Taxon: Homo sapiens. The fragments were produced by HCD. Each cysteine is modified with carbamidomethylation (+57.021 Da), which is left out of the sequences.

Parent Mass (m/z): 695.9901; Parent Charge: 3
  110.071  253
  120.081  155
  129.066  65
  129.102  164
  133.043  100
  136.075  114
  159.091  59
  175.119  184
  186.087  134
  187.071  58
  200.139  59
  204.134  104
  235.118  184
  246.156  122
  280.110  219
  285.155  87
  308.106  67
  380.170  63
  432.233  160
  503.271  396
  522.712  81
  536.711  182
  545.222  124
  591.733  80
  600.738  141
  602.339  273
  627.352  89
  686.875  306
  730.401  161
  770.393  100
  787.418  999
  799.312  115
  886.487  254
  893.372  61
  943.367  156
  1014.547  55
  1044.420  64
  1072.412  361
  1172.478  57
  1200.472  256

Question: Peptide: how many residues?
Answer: A total of 18 residues.

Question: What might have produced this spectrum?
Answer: CFYRGDSGEQVGQVAWAR (high, 99%)

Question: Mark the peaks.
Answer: 787.418 y7; 503.271 y4; 1072.412 b9; 602.339 y5; 1200.472 b10; 886.487 y8; 280.110 a2; 175.119 y1; 536.711 b9(2+); 730.401 y6; 432.233 y3; 943.367 b8; 120.081 F immonium; 600.738 b10(2+); 186.087 int GQ; 246.156 y2; 799.312 b6; 136.075 Y immonium; 770.393 y7-NH3; 133.043 a1; 285.155 int QVG; 591.733 b10-H2O(2+); 308.106 b2; 1044.420 a9; 159.091 W immonium; 187.071 int GE; 1172.478 a10; 1014.547 y9

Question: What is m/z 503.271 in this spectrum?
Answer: m/z: 503.271 | Ion: y4 | Description: the last 4 residues (AWAR), charge 1+

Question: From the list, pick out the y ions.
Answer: y1, y2, y3, y4, y5, y6, y7, y8 and y9.